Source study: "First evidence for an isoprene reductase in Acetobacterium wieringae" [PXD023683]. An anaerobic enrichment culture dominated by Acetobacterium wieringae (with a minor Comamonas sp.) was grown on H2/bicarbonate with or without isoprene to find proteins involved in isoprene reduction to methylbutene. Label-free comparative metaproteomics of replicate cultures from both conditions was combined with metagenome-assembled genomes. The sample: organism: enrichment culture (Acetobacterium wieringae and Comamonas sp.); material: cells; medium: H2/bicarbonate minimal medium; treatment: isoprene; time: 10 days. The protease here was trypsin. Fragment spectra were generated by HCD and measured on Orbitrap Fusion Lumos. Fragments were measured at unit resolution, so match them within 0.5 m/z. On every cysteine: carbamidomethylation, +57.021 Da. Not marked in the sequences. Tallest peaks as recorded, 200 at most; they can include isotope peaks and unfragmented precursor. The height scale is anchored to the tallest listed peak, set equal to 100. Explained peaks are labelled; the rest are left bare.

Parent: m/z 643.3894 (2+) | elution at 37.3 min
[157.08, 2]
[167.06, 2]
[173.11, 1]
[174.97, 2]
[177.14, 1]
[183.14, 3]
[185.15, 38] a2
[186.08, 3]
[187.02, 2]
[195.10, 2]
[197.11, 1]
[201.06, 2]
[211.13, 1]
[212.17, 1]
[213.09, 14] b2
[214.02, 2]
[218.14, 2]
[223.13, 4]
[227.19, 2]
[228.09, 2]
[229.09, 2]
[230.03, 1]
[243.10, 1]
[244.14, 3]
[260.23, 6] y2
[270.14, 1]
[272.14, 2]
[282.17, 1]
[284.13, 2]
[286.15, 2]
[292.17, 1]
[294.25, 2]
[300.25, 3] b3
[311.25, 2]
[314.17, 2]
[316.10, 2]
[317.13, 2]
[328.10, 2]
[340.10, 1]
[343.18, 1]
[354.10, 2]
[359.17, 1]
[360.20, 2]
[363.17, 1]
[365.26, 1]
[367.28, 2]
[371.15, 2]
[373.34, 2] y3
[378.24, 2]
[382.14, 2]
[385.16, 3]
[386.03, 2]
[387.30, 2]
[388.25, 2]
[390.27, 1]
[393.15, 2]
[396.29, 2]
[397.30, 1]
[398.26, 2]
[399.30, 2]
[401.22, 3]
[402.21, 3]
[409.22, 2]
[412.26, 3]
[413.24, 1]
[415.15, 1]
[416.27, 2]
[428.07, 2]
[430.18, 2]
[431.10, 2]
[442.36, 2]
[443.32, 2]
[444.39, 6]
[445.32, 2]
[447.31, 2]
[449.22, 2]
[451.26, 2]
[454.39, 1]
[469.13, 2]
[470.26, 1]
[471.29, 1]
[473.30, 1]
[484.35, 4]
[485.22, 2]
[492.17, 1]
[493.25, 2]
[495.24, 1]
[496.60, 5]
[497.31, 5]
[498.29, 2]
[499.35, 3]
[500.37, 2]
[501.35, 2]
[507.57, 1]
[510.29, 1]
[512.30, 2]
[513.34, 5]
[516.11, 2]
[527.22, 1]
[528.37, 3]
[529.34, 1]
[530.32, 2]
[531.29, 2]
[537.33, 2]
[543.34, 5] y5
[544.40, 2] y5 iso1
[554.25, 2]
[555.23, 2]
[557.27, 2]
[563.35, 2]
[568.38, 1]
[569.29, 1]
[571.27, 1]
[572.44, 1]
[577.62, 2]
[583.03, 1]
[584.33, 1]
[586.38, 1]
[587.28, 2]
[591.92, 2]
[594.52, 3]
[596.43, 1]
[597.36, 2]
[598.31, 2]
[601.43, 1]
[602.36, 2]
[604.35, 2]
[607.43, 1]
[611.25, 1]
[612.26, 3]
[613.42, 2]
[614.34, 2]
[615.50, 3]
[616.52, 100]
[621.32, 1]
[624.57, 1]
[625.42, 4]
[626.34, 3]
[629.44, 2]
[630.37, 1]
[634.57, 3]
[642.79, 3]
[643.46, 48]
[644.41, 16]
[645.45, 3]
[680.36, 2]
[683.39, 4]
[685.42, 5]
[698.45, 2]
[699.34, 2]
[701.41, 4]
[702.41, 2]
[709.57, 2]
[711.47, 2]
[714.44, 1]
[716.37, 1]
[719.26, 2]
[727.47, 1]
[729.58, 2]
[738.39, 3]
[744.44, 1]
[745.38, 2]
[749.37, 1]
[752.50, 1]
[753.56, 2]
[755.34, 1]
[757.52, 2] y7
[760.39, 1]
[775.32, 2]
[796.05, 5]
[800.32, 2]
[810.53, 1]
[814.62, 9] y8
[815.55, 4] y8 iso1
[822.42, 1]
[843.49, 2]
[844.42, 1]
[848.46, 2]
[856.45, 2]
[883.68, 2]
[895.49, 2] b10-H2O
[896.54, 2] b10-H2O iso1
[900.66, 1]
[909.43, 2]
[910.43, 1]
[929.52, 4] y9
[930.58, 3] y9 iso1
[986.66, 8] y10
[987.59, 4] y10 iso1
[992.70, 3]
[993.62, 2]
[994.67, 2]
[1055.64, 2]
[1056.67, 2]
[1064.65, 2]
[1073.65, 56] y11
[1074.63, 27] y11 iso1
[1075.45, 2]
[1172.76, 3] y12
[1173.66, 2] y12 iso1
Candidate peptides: {"LVSGDGITVALLK": 0.99}
Elemental formula: C58H104N14O18; Error: -0.8 ppm; Explained intensity: 28%; Observed mass: 1284.764 Da; Stretches of unproven order: I7-T8, V9-A10, L12-K13